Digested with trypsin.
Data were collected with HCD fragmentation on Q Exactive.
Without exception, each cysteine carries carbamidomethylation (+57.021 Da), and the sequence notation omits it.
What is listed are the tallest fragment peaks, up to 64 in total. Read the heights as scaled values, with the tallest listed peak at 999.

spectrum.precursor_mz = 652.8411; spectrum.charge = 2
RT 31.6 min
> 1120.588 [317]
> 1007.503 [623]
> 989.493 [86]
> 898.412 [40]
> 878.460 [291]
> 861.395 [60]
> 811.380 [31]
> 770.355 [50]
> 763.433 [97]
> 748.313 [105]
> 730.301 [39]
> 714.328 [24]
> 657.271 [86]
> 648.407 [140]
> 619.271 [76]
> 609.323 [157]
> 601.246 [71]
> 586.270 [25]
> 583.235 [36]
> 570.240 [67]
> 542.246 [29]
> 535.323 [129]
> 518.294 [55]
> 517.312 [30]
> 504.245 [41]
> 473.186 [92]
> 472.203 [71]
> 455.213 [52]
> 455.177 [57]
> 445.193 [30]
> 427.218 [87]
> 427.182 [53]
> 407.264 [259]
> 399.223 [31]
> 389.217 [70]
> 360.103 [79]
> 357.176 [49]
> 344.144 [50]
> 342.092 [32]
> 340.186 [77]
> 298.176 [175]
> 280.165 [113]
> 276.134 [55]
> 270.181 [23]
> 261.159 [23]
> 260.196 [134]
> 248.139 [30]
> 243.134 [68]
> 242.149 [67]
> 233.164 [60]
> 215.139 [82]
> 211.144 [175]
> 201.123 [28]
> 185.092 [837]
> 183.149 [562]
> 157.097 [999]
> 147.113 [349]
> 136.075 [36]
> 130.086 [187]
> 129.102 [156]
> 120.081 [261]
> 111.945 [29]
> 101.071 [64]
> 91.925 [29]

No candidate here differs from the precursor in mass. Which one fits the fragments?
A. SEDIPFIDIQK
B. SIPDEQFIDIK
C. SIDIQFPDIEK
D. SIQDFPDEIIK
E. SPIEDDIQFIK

Option E. b and y ions matched in the spectrum: 5 for A, 8 for B, 3 for C, 4 for D and 17 for E.

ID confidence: very strong
Identified fragments:
101.071,immonium Q
120.081,immonium F
129.102,y1-H2O
130.086,y1-NH3
147.113,y1
157.097,a2
183.149,internal PI-CO
185.092,b2
211.144,internal PI
215.139,internal IE-CO
233.164,internal FI-CO
242.149,internal IQ
243.134,internal IE
248.139,internal QF-CO
260.196,y2
261.159,internal FI
270.181,a3
276.134,internal QF
280.165,b3-H2O
298.176,b3
340.186,internal PIE
342.092,internal EDD-H2O
344.144,internal DDI
357.176,internal DIQ
360.103,internal EDD
389.217,internal IQF
399.223,a4
407.264,y3
427.218,b4
455.213,internal PIED
472.203,internal DDIQ
473.186,internal IEDD
504.245,internal DIQF
517.312,y4-H2O
518.294,y4-NH3
535.323,y4
542.246,b5
570.240,internal PIEDD
609.323,y10++
648.407,y5
657.271,b6
763.433,y6
770.355,b7
878.460,y7
898.412,b8
989.493,y8-H2O
1007.503,y8
1120.588,y9